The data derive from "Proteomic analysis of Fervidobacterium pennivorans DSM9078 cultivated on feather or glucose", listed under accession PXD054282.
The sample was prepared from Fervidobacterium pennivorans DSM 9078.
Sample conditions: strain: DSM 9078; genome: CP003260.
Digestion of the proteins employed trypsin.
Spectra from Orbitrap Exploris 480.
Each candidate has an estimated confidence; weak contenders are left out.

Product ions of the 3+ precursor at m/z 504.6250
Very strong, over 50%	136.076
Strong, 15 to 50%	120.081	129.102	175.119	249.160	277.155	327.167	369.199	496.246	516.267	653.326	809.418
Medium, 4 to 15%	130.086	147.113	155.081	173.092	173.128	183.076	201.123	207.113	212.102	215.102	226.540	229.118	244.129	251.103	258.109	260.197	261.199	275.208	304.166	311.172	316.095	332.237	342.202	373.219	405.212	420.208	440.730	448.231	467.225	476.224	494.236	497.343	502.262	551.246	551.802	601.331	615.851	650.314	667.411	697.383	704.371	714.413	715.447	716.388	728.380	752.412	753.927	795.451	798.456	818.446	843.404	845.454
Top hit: KTPQLVMLVEPTR
Reliability: highly likely
PTMs: none; Elemental formula: C67H118N18O19S; Calculated mass: 1510.8541 Da; Bonds covered: 6 of 12; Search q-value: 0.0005; From protein: Monosaccharide ABC transporter ATP-binding protein, CUT2 family (Ferpe_0156, H9U9W6); Residues: 408-420; Neutral mass: 1510.853 Da
Ion assignments: 175.119: y1; 373.219: y3; 502.262: y4; 601.331: y5; 714.413: y6; 845.454: y7; 667.411: b6; 798.456: b7; 697.383: y6-17